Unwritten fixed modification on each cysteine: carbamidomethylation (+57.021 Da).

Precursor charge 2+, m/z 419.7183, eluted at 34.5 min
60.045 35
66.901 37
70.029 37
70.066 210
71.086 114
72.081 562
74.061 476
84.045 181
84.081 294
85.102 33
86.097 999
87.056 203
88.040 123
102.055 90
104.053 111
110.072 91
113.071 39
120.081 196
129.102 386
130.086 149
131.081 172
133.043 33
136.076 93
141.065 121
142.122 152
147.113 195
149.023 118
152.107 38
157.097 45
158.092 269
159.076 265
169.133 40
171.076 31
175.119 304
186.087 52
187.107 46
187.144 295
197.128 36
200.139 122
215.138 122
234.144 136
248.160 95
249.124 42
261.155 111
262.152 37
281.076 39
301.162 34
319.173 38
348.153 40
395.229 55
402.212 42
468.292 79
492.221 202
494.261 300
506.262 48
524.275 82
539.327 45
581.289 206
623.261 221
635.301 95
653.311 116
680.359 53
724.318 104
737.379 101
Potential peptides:
- TGVSPYSK [99%]
Modifications: none; Calculated mass: 837.4232 Da; Mass error: -1.4 ppm; Intensity explained: 41%; Backbone bonds with an ion: 6 of 7; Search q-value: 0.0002; Protein match: E3 ubiquitin-protein ligase TRIM9 (Trim9, Q8C7M3); Residues: 519-526; Observed mass: 837.422 Da; Stretches of unproven order: P5-Y6
Matched peaks: 60.05: immonium S, 70.07: immonium P, 72.08: immonium V, 74.06: a1, 84.08: immonium K-NH3, 129.10: y1-H2O, 130.09: y1-NH3, 131.08: a2, 136.08: immonium Y, 141.07: b2-H2O, 147.11: y1, 159.08: b2, 234.14: y2, 348.15: int(SPY), 494.26: y4, 581.29: y5, 680.36: y6, 737.38: y7

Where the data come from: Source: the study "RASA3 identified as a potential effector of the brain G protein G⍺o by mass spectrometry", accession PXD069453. This sample is of Mus musculus origin. Experimental condition: material: whole brain lysate immunoprecipitate; treatment: control IgG IP; extract: gel plug in-gel tryptic digest. Enzyme: trypsin. What were the spectra measured on? Q Exactive Plus.